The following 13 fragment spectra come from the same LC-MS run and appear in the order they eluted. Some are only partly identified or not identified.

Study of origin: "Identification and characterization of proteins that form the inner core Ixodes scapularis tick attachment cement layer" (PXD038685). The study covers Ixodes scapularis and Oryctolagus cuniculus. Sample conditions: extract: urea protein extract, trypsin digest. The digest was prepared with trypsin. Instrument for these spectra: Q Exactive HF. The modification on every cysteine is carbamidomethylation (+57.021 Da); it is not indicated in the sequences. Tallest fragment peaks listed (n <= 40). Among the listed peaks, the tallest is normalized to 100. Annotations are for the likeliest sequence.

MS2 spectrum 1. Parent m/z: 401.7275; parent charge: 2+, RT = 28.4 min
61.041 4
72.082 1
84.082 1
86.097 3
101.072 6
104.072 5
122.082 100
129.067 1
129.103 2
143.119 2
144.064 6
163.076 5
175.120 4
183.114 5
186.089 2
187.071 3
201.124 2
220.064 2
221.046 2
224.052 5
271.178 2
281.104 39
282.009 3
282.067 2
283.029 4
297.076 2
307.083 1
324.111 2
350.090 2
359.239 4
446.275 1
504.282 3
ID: no peptide assigned
Measured neutral mass: 801.440 Da

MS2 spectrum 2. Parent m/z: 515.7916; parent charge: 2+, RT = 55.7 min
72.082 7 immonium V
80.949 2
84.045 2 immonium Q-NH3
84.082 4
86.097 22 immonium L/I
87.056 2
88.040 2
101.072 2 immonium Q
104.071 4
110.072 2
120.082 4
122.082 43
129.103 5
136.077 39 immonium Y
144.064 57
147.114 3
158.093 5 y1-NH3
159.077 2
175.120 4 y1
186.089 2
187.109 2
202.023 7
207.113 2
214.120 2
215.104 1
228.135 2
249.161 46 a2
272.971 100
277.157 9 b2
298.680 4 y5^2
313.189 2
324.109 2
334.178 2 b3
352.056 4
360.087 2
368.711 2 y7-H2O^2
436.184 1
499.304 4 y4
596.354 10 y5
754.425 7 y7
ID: YIGTPPQVR
Posterior probability: 0.60
Measured neutral mass: 1029.569 Da

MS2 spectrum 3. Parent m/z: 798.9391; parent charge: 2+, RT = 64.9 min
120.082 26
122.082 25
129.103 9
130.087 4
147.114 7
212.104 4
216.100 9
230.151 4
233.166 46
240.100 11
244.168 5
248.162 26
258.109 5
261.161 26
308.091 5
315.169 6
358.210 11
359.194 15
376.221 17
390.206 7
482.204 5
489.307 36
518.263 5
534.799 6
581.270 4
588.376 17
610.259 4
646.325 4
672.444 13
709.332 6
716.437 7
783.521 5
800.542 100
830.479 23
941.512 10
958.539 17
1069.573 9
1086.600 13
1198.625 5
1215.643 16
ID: none found
Measured neutral mass: 1595.864 Da

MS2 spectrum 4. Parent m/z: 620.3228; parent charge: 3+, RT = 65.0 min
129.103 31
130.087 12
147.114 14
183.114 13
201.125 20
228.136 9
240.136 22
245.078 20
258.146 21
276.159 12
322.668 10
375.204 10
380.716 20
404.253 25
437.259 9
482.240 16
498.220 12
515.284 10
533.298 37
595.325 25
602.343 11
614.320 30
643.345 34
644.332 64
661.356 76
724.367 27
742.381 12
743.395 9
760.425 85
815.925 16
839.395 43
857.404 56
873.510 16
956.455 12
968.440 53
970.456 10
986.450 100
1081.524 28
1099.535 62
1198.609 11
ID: no reliable match
Measured neutral mass: 1857.947 Da

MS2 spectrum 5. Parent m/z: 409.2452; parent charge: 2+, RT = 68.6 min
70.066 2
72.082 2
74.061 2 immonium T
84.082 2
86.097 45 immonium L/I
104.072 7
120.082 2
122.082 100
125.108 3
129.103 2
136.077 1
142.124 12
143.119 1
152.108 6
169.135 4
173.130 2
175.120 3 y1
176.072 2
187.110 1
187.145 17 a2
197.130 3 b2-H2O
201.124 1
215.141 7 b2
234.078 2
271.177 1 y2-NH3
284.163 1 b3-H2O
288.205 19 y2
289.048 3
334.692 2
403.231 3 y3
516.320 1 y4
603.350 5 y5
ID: LTSLDLR
Posterior probability: 0.90
Modified residues: none; Molecular formula: C35H64N10O12; Measured neutral mass: 816.476 Da

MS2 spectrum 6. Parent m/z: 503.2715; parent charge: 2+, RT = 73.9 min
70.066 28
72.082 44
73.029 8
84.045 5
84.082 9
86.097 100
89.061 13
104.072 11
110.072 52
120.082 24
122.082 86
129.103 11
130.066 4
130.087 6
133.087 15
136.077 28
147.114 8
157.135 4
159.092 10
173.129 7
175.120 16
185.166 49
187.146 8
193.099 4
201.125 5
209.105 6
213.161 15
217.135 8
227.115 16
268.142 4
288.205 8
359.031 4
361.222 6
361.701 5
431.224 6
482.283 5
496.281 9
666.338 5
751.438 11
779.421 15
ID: none found
Measured neutral mass: 1004.528 Da

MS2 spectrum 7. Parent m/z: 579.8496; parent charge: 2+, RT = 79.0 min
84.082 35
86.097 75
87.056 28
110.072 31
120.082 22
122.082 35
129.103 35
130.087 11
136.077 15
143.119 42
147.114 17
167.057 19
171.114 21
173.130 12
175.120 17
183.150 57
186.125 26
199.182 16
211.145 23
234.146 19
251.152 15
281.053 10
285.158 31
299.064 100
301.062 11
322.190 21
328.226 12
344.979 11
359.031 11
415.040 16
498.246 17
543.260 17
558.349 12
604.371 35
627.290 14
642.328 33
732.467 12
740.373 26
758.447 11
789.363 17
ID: unassigned
Measured neutral mass: 1157.685 Da
Seems to contain ions of: HLEYVM(+15.99)PIIEGHER, 3+, precursor 580.29. Ions: y1 175.12, b2 251.15, y4 498.25, b4 543.26, b5 642.33, y6 740.37, b6 789.36

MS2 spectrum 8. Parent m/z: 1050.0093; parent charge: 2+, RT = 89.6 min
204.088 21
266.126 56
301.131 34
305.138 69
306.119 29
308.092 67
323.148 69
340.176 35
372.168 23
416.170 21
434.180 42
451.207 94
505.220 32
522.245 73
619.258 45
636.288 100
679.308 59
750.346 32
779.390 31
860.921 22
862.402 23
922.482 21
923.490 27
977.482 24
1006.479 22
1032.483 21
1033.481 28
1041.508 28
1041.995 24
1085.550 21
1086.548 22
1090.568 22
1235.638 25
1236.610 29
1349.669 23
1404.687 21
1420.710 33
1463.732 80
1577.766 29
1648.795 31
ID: no confident match
Measured neutral mass: 2098.004 Da

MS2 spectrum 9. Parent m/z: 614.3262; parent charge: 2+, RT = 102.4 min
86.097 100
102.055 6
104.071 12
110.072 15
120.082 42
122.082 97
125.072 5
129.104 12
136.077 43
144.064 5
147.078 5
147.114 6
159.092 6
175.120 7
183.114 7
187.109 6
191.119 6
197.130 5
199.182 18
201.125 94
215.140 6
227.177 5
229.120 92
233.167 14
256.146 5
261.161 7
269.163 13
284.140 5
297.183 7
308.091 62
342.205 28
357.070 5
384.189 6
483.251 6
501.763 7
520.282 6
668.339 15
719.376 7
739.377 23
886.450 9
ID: no confident match
Measured neutral mass: 1226.638 Da

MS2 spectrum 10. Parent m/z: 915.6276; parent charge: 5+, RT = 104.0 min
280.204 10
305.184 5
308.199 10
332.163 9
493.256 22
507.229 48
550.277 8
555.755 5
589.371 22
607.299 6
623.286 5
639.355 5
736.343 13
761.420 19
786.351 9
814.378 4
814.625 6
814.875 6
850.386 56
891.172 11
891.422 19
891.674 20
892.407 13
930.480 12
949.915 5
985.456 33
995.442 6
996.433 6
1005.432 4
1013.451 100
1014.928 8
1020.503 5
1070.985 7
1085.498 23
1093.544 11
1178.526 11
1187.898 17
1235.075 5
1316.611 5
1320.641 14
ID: no reliable match
Measured neutral mass: 4573.102 Da

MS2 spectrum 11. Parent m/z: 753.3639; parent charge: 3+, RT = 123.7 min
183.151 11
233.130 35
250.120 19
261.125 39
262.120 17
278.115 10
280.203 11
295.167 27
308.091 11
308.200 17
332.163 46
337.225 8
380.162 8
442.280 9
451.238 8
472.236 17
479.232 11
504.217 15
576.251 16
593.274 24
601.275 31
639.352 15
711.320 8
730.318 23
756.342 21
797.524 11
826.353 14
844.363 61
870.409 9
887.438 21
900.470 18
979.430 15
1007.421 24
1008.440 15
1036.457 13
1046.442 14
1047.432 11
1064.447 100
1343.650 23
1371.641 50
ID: no peptide assigned
Measured neutral mass: 2257.070 Da

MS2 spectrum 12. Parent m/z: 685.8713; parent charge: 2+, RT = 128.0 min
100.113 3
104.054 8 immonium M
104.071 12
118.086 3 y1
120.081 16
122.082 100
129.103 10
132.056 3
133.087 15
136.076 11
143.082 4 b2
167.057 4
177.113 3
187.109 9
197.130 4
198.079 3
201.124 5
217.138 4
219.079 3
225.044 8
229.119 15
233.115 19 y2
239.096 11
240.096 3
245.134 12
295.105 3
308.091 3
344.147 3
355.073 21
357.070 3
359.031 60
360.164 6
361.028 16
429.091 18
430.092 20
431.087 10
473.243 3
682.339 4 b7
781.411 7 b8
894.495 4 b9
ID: AAVEDPVVLMLDV
Posterior probability: 0.90
Modified residues: none; Molecular formula: C61H103N13O20S; Measured neutral mass: 1369.728 Da

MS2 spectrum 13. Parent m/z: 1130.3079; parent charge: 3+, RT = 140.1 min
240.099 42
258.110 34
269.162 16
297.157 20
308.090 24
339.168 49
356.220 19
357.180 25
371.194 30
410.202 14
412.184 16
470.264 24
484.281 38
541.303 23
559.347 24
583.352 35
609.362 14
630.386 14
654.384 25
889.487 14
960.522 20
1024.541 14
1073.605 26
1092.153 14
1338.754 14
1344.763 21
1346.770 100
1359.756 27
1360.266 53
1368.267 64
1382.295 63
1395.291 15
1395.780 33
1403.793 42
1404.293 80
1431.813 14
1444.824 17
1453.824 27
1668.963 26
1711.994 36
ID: unidentified
Measured neutral mass: 3387.902 Da